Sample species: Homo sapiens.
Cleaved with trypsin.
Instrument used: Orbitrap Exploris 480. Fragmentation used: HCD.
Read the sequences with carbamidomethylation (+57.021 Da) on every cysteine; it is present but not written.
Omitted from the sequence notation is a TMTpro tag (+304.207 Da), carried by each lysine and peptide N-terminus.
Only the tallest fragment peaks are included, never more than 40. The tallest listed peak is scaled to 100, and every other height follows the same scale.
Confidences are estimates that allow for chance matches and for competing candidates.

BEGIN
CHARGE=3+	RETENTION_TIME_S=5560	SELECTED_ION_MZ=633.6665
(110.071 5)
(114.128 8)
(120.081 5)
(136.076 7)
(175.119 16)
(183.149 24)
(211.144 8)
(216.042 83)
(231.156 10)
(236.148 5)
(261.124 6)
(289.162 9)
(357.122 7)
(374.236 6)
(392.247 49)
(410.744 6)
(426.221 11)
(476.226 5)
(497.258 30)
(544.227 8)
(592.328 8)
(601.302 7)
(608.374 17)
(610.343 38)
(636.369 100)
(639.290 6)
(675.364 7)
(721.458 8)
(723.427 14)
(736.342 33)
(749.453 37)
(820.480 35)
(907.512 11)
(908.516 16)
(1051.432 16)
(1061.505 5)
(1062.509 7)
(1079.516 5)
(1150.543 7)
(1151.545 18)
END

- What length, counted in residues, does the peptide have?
  Residues: 13.

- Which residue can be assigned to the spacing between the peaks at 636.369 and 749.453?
  The step is 113.084; leucine or isoleucine (L/I) has residue mass 113.084 and matches it.

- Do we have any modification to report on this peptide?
  Yes. To report: phosphorylation on Y5.

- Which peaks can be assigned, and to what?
  175.119 is y1 +R | 289.162 is y2 +N | 426.221 is y3 +H | 497.258 is y4 +A | 610.343 is y5 +I | 723.427 is y6 +I | 820.480 is y7 +P | 410.744 is y7++ | 907.512 is y8 +S | 1150.543 is y9 +Y[+79.9663] | 392.247 is b1 +S | 636.369 is b3 +PF | 749.453 is b4 +I | 1079.516 is b6 +Y[+79.9663]S | 1061.505 is b6-H2O | 608.374 is a3 | 721.458 is a4 | 183.149 is int PI-CO | 211.144 is int PI | 357.122 is int IY[+79.9663] | 110.071 is imm(H) | 120.081 is imm(F) | 136.076 is imm(Y) | 216.042 is imm(Y(ph)) | 1062.509 is b6-H2O 13C

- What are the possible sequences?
  SPFIY[+79.9663]SPIIAHNR
Certainty: secure
Alternative assignments: -

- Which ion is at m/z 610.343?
  m/z 610.343 corresponds to y5, i.e. the last 5 residues (IAHNR), charge 1+.

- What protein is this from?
  Trafficking protein particle complex subunit 9 (TRAPPC9, Q96Q05), residues 569 to 581.